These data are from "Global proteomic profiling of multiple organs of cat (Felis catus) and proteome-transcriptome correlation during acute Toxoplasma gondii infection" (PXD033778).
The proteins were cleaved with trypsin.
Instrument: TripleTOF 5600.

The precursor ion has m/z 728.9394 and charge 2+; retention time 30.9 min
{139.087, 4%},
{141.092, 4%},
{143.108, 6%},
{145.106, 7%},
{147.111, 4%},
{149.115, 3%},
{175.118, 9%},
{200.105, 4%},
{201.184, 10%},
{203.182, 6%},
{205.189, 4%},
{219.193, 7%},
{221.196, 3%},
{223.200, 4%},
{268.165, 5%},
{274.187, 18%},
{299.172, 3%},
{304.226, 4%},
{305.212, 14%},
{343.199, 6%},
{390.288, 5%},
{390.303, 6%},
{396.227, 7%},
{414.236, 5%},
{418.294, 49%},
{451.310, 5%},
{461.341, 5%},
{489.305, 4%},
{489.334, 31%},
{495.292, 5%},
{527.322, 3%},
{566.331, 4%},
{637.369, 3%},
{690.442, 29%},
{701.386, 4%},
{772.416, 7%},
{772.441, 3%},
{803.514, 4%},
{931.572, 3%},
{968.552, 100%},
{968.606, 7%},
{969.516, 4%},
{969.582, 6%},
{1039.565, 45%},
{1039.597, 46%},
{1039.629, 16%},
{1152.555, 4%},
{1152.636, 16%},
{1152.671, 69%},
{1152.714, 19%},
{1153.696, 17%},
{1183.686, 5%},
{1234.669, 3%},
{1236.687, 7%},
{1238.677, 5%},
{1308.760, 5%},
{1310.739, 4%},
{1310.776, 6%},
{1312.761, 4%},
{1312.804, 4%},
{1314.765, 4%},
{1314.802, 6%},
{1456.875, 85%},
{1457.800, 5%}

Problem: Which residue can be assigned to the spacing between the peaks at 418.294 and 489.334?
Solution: A gap of 71.040 fits alanine (A), residue mass 71.037.

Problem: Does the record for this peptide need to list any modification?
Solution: Yes, list an iTRAQ 8-plex tag on the N-terminus.

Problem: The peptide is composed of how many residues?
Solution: It contains 11 residues.

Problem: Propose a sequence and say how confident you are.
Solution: (itraq8)-LAPVAQVAEVR
Posterior probability: 99%
Next best: none found

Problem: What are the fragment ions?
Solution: 175.118 y1; 268.165 int(APV); 274.187 y2; 299.172 int(VAQ); 305.212 intact tag; 390.303 a1; 418.294 b1; 461.341 a2; 489.334 b2; 495.292 int(PVAQV); 566.331 int(PVAQVA); 701.386 y6; 772.441 y7; 968.552 y9; 1039.597 y10; 1183.686 b9; 1456.875 p

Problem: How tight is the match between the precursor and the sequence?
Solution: The m/z should be 728.9431 in theory, so the error is -5.1 ppm.